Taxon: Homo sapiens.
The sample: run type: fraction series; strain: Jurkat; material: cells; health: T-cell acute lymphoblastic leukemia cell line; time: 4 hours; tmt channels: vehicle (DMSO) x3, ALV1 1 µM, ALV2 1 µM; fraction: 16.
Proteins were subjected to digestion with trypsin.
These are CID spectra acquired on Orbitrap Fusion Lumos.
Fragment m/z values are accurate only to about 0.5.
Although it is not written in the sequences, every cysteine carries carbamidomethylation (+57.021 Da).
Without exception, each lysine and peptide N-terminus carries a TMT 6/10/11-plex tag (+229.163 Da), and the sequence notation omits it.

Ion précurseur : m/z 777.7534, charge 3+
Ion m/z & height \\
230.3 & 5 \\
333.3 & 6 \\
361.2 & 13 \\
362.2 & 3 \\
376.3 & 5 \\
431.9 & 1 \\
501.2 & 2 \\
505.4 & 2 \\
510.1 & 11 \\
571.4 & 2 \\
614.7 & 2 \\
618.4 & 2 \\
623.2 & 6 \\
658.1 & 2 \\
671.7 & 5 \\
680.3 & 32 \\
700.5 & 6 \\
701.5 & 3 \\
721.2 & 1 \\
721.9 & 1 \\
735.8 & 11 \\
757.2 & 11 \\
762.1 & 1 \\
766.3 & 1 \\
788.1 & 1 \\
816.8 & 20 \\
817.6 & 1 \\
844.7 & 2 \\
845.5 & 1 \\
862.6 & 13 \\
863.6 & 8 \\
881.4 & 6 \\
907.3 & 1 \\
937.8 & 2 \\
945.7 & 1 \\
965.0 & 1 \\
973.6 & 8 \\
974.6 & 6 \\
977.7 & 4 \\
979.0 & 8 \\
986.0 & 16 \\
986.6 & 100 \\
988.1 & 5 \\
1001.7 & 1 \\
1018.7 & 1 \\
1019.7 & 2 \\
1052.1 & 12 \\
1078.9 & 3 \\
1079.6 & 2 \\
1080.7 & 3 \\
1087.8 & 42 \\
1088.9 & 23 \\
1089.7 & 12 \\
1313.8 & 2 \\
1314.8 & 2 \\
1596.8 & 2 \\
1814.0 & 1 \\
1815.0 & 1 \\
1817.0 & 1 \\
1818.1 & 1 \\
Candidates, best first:
1) MPIEGSENPERPFLEK (firm)
PTMs: only the fixed ones
Theoretical neutral mass: 2330.2346 Da
Precursor mass error: +1.6 ppm
Intensity explained: 57%
Cleavages seen: 10 of 15
Protein's organism: Homo sapiens
Neutral mass: 2330.238 Da
Residues whose order the peaks leave open: P2-I3, G5-E7, P9-E10, P12-F13
Labelled peaks: {"1087.8": "b8", "680.3": "y9^2", "1088.9": "b8 M+1", "816.8": "y12^2", "986.0": "y15^2", "862.6": "y5", "361.2": "b1", "735.8": "b11^2 or y10-18^2", "510.1": "y6^2", "973.6": "b7", "863.6": "y5 M+1", "979.0": "b15^2", "974.6": "b7 M+1", "700.5": "b4", "623.2": "y8^2", "881.4": "y13^2", "333.3": "a1", "376.3": "y1", "362.2": "b1 M+1", "701.5": "b4 M+1", "505.4": "y2", "1313.8": "b10", "1314.8": "b10 M+1", "618.4": "y3", "571.4": "b3", "1018.7": "y6"}